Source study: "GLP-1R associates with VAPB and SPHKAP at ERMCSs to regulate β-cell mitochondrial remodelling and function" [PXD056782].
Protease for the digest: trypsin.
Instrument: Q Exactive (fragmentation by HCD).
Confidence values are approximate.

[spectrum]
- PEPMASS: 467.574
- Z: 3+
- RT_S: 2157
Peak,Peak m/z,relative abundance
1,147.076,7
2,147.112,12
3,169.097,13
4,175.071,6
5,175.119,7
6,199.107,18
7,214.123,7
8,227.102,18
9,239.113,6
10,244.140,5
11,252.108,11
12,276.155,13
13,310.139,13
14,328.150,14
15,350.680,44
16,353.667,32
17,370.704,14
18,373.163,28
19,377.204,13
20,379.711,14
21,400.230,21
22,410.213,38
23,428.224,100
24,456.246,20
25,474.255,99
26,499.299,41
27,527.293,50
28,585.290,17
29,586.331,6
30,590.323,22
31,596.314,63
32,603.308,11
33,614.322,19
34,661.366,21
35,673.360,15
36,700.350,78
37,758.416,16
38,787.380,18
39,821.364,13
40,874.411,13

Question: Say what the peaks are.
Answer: 147.076 = int SS-28, 147.112 = y1, 175.071 = int SS, 199.107 = int PT, 227.102 = int PE, 244.140 = b2, 276.155 = y2, 310.139 = int EPT-18, 328.150 = int EPT, 350.680 = y6^2+, 377.204 = y3, 400.230 = a4, 410.213 = b4-18, 428.224 = b4, 456.246 = y4-18, 474.255 = y4, 499.299 = a5, 527.293 = b5, 585.290 = y5-18, 586.331 = a6, 596.314 = b6-18, 614.322 = b6, 700.350 = y6, 787.380 = y7, 874.411 = y8

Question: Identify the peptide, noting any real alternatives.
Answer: {"RSPSVSSPEPTEK": 0.99}